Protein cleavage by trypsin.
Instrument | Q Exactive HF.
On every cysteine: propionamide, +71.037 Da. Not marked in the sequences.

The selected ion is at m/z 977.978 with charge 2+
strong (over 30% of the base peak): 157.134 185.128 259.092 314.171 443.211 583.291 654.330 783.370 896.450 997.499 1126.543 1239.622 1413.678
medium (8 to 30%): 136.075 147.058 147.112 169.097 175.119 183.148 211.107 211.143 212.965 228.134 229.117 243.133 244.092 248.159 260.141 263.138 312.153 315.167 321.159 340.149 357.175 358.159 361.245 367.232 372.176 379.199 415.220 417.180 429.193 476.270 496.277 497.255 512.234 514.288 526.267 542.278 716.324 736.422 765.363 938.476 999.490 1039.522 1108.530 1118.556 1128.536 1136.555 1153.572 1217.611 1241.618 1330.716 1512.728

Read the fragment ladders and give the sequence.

The neutral mass of the precursor (m/z 977.978, 2+) is 1953.941 Da.

y series (read from the C-terminus; start 19.018, water plus a proton):
y1 147.112: +128.094 = K
y2 248.159: +101.047 = T
y3 379.199: +131.040 = M
y4 526.267: +147.068 = F
y5 583.291: +57.024 = G
y6 654.330: +71.039 = A
y7 783.370: +129.040 = E
y8 896.450: +113.080 = L/I
y9 997.499: +101.049 = T
y10 1126.543: +129.044 = E
y11 1239.622: +113.079 = L/I
y12 1413.678: +174.056 = C(+71.04)
y13 1512.728: +99.050 = V
From: last y ion; to: whole peptide (MH+); difference: 442.22 = a gap that this step does not resolve

b series, read from the N-terminus, beginning at a proton (1.007):
b2 185.128: +184.121 = a gap (could be A + L/I, in either order)
b3 314.171: +129.043 = E
b4 443.211: +129.040 = E
b5 542.278: +99.067 = V
b6 716.324: +174.046 = C(+71.04)

From these steps alone: <184.121>EEVCLETLEAGFMTK. Leu and Ile weigh the same, so both are written L.

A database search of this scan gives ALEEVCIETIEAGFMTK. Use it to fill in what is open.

184.121 = AL (calculated 184.121)
Whole peptide: calculated 1953.943 Da, measured 1953.941.

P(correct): 99%
Ion assignments: y1 = 147.112 | a2 = 157.134 | b2 = 185.128 | internal-EV-H2O = 211.107 | internal-EV = 229.117 | internal-LE = 243.133 | y2 = 248.159 | internal-EE = 259.092 | b3 = 314.171 | internal-EEV-H2O = 340.149 | internal-EEV = 358.159 | internal-LEE = 372.176 | y3 = 379.199 | a4 = 415.220 | internal-CIE = 417.180 | b4 = 443.211 | a5 = 514.288 | y4 = 526.267 | b5 = 542.278 | y5 = 583.291 | y6 = 654.330 | b6 = 716.324 | y7-H2O = 765.363 | y7 = 783.370 | y8 = 896.450 | y9 = 997.499 | y10-H2O = 1108.530 | y10 = 1126.543 | y11 = 1239.622 | y12 = 1413.678 | y13 = 1512.728